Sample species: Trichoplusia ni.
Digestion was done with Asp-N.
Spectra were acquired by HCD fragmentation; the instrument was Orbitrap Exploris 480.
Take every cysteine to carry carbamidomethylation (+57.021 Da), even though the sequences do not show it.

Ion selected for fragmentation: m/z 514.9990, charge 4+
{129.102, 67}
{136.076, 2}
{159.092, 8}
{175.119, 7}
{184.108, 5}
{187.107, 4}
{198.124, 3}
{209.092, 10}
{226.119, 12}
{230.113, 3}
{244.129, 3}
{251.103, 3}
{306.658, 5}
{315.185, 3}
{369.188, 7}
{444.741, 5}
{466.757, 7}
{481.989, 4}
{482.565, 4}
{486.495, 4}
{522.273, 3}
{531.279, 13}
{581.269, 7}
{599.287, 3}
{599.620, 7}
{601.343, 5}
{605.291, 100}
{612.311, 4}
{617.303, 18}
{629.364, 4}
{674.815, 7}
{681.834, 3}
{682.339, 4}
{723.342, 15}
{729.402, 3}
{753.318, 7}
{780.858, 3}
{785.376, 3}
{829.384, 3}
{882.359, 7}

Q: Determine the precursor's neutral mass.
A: 2055.967 Da, obtained as 4 × (m/z − 1.00728).

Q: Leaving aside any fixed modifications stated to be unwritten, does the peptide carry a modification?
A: No.

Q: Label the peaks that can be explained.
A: 159.09 [imm W] | 175.12 [y1] | 187.11 [int SV] | 226.12 [b2-H2O] | 244.13 [b2] | 306.66 [b5^2] | 369.19 [int PRD] | 466.76 [y7^2] | 482.57 [y12^3] | 522.27 [y8-H2O^2] | 531.28 [y8^2] | 581.27 [int PRDPD] | 601.34 [y5-NH3] | 605.29 [y15^3] | 612.31 [b5] | 617.30 [y10^2] | 674.82 [y11^2] | 723.34 [y12^2] | 729.40 [y6-NH3] | 780.86 [y13^2]

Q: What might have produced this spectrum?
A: DKPRDPDGDEWQSVTRR
Probability correct: 99%

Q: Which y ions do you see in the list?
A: y1, y7, y8, y10, y11, y12, y13 and y15.

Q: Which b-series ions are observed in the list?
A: b2 and b5.

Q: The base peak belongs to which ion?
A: The signal at m/z 605.291 corresponds to y15^3, namely the last 15 residues (PRDPDGDEWQSVTRR), charge 3+.